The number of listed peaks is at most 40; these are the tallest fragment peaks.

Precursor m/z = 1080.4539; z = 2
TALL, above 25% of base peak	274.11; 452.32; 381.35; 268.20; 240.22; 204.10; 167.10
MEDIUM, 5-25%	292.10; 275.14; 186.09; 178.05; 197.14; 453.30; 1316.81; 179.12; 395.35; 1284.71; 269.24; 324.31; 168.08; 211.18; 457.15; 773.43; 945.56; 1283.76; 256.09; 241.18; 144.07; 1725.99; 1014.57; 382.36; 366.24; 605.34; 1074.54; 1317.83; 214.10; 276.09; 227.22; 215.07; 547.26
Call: RC[Carbamidomethyl]ETPESLTLEVC[Carbamidomethyl]QC[Carbamidomethyl]DY, 80%
Precursor neutral mass: 2158.893 Da
Assignments:
457.15	y3
547.26	b4
773.43	b6
945.56	a8
1074.54	b9
1316.81	b11
1317.83	b11 iso1

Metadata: Peptides were produced with trypsin as the protease. Frag. method: HCD. Fragment masses are of low resolution, good to about 0.5 m/z.